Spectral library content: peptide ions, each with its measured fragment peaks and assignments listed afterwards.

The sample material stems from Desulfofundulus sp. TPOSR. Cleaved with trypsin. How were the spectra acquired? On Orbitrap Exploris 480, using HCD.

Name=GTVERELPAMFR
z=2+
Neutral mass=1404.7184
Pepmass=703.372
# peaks
(104.05 15%) "imm M", (110.07 7%), (112.09 9%) "imm R-NH3", (115.09 7%), (116.07 5%), (120.08 40%) "imm F", (129.10 16%), (132.10 13%), (158.09 11%) "y(1)-NH3", (159.08 7%) "b(2)",
(169.10 12%) "int(PA)", (175.12 81%) "y(1)", (175.85 8%), (211.73 6%), (229.12 6%) "int(VE)", (240.14 23%) "b(3)-H2O", (251.12 8%), (269.13 6%), (305.16 37%) "y(2)-NH3", (322.19 13%) "y(2)",
(436.08 6%), (436.20 10%) "y(3)-NH3", (453.23 8%) "y(3)", (477.26 14%) "b(9)(2+)", (510.28 99%) "y(8)(2+)", (542.77 7%) "b(10)(2+)", (543.29 22%) "b(5)", (579.64 7%), (604.29 21%) "y(5)-NH3", (610.31 7%),
(615.82 8%) "y(10)-NH3(2+)", (621.32 100%) "y(5)", (644.34 10%) "a(6)", (655.31 11%) "b(6)-NH3", (663.84 15%), (666.35 8%) "y(11)-NH3(2+)", (672.34 32%) "b(6)", (681.36 41%), (685.85 15%), (688.36 7%),
(694.36 86%) "precursor-H2O(2+)", (694.86 88%) "precursor-NH3(2+)", (697.03 8%), (734.41 54%) "y(6)", (757.42 12%) "a(7)", (768.39 12%) "b(7)-NH3", (785.42 46%) "b(7)", (797.91 21%), (846.45 7%), (863.45 59%) "y(7)",
(864.46 8%) "b(8)-H2O", (939.44 9%), (953.50 55%) "b(9)", (1002.51 27%) "y(8)-NH3", (1003.54 9%), (1056.56 13%) "a(10)", (1084.55 66%) "b(10)", (1131.58 37%) "y(9)-NH3", (1132.56 17%), (1203.62 30%) "a(11)",
(1204.64 19%), (1231.62 54%) "b(11)", (1249.65 16%)
Assignment confidence: very high

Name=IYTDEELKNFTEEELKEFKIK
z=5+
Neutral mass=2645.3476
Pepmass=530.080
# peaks
(102.06 39%) "imm E", (119.05 4%), (120.08 46%) "imm F", (129.10 66%) "y(1)-H2O", (130.05 4%), (130.09 10%) "y(1)-NH3", (136.08 100%) "imm Y", (147.11 20%) "y(1)", (171.08 6%), (189.09 11%) "int(TD-CO)",
(192.10 8%), (213.09 3%) "int(TE-H2O)", (215.14 4%), (217.08 19%) "int(TD)", (231.10 5%) "int(TE)", (234.13 3%), (237.12 17%) "int(YT-CO)", (241.09 5%) "int(EE-H2O)", (242.19 7%) "y(2)-H2O", (245.08 6%) "int(DE)",
(249.16 53%) "a(2)", (259.09 9%) "int(EE)", (260.20 10%) "y(2)", (265.12 8%) "int(YT)", (268.19 6%) "y(4)(2+)", (277.16 21%) "b(2)", (346.13 6%) "int(TDE)", (374.12 5%) "int(DEE)", (382.56 3%), (396.76 5%) "y(6)(2+)",
(425.57 6%), (453.30 10%) "y(7)(2+)", (475.17 5%) "int(TDEE)", (493.23 5%) "b(4)", (508.81 13%) "y(8)-H2O(2+)", (517.82 8%) "y(8)(2+)", (518.31 5%), (535.36 8%) "y(4)", (545.27 3%) "b(9)-NH3(2+)", (553.78 4%) "b(9)(2+)",
(573.33 15%) "y(9)-H2O(2+)", (582.34 25%) "y(9)(2+)", (588.25 3%), (589.06 3%), (589.31 5%), (595.00 7%) "y(14)(3+)", (595.33 5%), (613.31 8%), (628.85 6%), (629.34 3%),
(629.82 4%), (632.70 7%) "y(15)(3+)", (633.02 12%), (634.33 4%), (637.86 24%) "y(10)-H2O(2+)", (646.39 5%) "y(5)-H2O", (646.86 30%) "y(10)(2+)", (647.36 32%) "y(10)(2+) iso1", (664.40 17%) "y(5)", (669.70 10%),
(675.70 4%) "y(16)(3+)", (676.04 6%) "y(16)(3+) iso1", (696.35 6%), (697.39 18%) "y(11)(2+)", (706.71 5%), (712.72 8%), (713.05 19%), (718.72 16%) "y(17)(3+)", (733.32 3%) "b(6)-H2O", (745.39 4%),
(746.88 5%), (751.05 11%), (751.40 14%), (757.06 32%) "y(18)(3+)", (758.39 4%), (762.41 3%) "y(12)-NH3(2+)", (770.92 6%) "y(12)(2+)", (784.74 9%), (788.73 3%), (790.75 16%) "y(19)(3+)",
(791.08 28%) "y(19)(3+) iso1", (792.50 15%) "y(6)", (794.07 3%), (818.94 5%) "y(13)-H2O(2+)", (819.43 7%) "y(13)-NH3(2+)", (827.94 19%) "y(13)(2+)", (830.39 6%), (864.41 3%) "b(7)", (891.99 6%) "y(14)(2+)", (905.59 7%) "y(7)",
(948.54 4%) "y(15)(2+)", (949.50 3%), (977.45 4%), (992.50 5%) "b(8)", (1005.49 3%), (1017.57 3%), (1034.64 3%) "y(8)", (1062.51 3%), (1106.53 5%) "b(9)", (1146.62 3%)
Assignment confidence: very high

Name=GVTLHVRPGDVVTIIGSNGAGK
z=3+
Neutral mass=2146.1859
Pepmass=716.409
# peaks
(101.07 10%), (110.07 43%) "imm H", (120.08 19%), (129.10 100%) "a(2)", (130.09 9%) "y(1)-NH3", (131.08 7%), (136.08 18%), (143.12 16%) "int(IG-CO)", (147.11 13%) "y(1)", (157.10 12%) "b(2)",
(159.08 8%), (171.11 10%) "int(IG)", (171.15 6%) "int(VV-CO)", (175.12 17%), (183.15 8%), (187.14 27%) "int(TL-CO)", (199.14 6%) "int(VV)", (199.18 12%), (201.12 12%) "int(VT)", (204.14 9%) "y(2)",
(215.14 13%) "int(TL)", (217.14 7%), (221.13 6%), (240.14 12%) "b(3)-H2O", (244.17 25%), (257.14 11%), (258.11 9%), (258.14 35%) "b(3)", (270.18 25%), (272.17 11%),
(275.17 6%) "y(3)", (285.13 27%), (292.17 12%), (332.19 7%) "y(4)", (369.15 7%), (381.21 7%), (405.25 18%), (480.30 9%) "a(5)", (508.29 11%) "b(5)", (513.79 29%),
(516.79 41%) "b(10)(2+)", (533.28 13%) "y(6)", (566.32 31%) "b(11)(2+)", (587.29 6%), (588.33 8%), (590.29 63%) "y(7)", (601.86 9%), (606.85 6%) "b(12)-H2O(2+)", (615.85 33%) "b(12)(2+)", (625.35 9%),
(631.32 16%), (644.39 7%), (645.36 6%), (657.38 31%) "b(13)-H2O(2+)", (657.87 27%) "b(13)-NH3(2+)", (664.37 9%) "y(20)(3+)", (666.38 38%) "b(13)(2+)", (687.36 8%), (689.37 9%), (696.37 7%),
(703.37 65%) "y(8)", (707.86 7%), (710.40 16%) "precursor-H2O(3+)", (711.01 15%), (713.92 18%) "b(14)-H2O(2+)", (722.91 14%) "b(14)(2+)", (732.33 10%), (738.89 6%), (770.93 16%) "y(16)(2+)", (779.97 10%),
(782.19 8%), (785.77 7%), (792.47 19%), (793.46 11%), (794.40 10%), (816.46 19%) "y(9)", (820.47 32%) "y(17)(2+)", (871.40 7%), (880.47 9%) "y(18)-NH3(2+)", (888.99 53%) "y(18)(2+)",
(889.98 12%), (917.52 39%) "b(9)", (929.51 11%), (937.00 10%), (943.50 7%), (945.53 8%) "y(19)(2+)", (946.04 18%) "y(19)(2+) iso1", (967.47 7%), (974.45 13%), (996.06 18%) "y(20)(2+)",
(997.04 7%), (1010.48 8%), (1016.59 11%) "y(11)", (1026.57 37%), (1033.35 18%), (1048.58 15%), (1074.57 9%), (1145.44 8%), (1146.44 36%), (1169.03 9%)
Assignment confidence: very high

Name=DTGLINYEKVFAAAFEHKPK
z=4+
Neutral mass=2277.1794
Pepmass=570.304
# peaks
(102.06 11%) "imm E", (103.61 6%), (110.07 8%) "imm H", (120.08 47%) "imm F", (126.06 15%), (129.07 13%), (129.10 43%) "y(1)-H2O", (136.08 24%) "imm Y", (143.12 34%) "int(GL-CO)", (144.07 81%),
(147.11 7%) "y(1)", (169.13 16%), (171.08 12%), (171.11 16%) "int(GL)", (173.13 7%), (175.12 7%), (183.15 10%), (189.09 100%) "a(2)", (195.15 6%), (197.13 12%),
(199.07 22%) "b(2)-H2O", (199.18 16%), (217.08 40%) "b(2)", (219.11 10%) "int(FA)", (226.16 7%) "y(2)-H2O", (228.14 17%) "int(IN)", (233.17 8%), (240.13 9%), (244.17 32%) "y(2)", (250.12 9%),
(256.09 30%) "b(3)-H2O", (266.16 9%) "int(HK)", (274.11 9%) "b(3)", (371.19 14%), (371.69 15%), (372.27 9%) "y(3)", (377.19 8%), (393.22 15%) "y(6)(2+)", (398.25 6%), (429.24 8%),
(455.26 8%), (464.26 9%) "y(8)(2+)", (499.78 14%) "y(9)(2+)", (503.27 9%), (509.32 17%) "y(4)", (514.28 7%), (543.28 6%), (543.96 6%), (551.03 6%), (554.56 6%),
(565.80 10%) "precursor-H2O(4+)", (573.32 16%) "y(10)(2+)", (573.81 11%), (587.98 10%), (593.65 13%) "y(15)(3+)", (593.98 19%) "y(15)(3+) iso1", (625.67 8%), (631.34 41%) "y(16)(3+)", (634.33 10%), (638.36 11%) "y(5)",
(669.03 9%) "y(17)(3+)", (669.70 13%), (676.70 7%), (684.35 10%), (687.41 12%), (688.04 33%) "y(18)(3+)", (689.03 7%), (696.37 7%), (735.40 8%), (741.38 30%),
(742.39 17%), (751.43 17%) "y(13)(2+)", (751.92 25%), (755.41 13%), (785.44 18%) "y(6)", (815.42 11%), (832.95 17%) "y(14)(2+)", (833.44 28%), (835.95 7%), (836.45 11%),
(856.48 16%) "y(7)", (880.48 10%), (881.46 10%) "y(15)-NH3(2+)", (881.96 15%) "y(15)-NH3(2+) iso1", (882.45 10%), (889.97 46%) "y(15)(2+)", (900.47 9%), (901.48 13%), (902.45 12%), (927.51 18%) "y(8)",
(938.00 9%) "y(16)-NH3(2+)", (943.50 9%), (944.50 9%), (946.51 17%) "y(16)(2+)", (998.55 11%) "y(9)", (1002.51 8%), (1145.61 17%) "y(10)", (1147.59 9%), (1723.96 7%), (2300.25 8%)
Assignment confidence: very high